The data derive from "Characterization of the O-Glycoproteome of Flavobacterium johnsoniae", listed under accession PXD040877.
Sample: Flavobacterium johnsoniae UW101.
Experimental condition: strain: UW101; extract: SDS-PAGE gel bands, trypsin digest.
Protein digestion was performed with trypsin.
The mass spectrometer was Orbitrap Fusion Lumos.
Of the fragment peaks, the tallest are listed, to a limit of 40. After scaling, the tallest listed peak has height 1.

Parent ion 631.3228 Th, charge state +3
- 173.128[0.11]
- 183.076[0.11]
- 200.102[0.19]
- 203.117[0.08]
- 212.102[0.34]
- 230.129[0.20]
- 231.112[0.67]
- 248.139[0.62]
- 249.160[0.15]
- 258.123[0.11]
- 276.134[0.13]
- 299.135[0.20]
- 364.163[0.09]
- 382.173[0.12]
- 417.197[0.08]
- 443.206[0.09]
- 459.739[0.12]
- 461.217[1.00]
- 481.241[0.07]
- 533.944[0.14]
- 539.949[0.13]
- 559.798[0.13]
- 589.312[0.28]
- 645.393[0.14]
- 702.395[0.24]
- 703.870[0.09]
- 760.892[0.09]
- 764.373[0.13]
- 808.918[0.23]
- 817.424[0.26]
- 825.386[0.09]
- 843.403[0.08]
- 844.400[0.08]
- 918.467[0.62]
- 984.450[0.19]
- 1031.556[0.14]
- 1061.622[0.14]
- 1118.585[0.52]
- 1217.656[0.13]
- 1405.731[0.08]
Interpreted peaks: 364.163 y3; 461.217 y4; 231.112 y4^2; 589.312 y5; 702.395 y6; 817.424 y7; 918.467 y8; 459.739 y8^2; 1031.556 y9; 1118.585 y10; 559.798 y10^2; 1217.656 y11; 1405.731 y13; 808.918 y15^2; 276.134 b2; 443.206 y4-H2O; 258.123 b2-H2O; 843.403 b8-H2O; 248.139 a2; 212.102 int PN; 299.135 int PNS; 417.197 int SITD; 844.400 b8-H2O isotope
Peptide: QFPNSTVSITDIKPC(cam)GK
Chance of being right: 99%
Modified residues: carbamidomethylation on C15 | Error: -2.3 ppm | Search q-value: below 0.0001 | From protein: Lipid/polyisoprenoid-binding YceI-like domain-containing protein (Fjoh_1778, A5FJ15) | Residues: 100-116 | Organism: Flavobacterium johnsoniae | Observed mass: 1890.947 Da | Order taken from the database: Q1-F2, P3-N4, S5-T6, C15-K17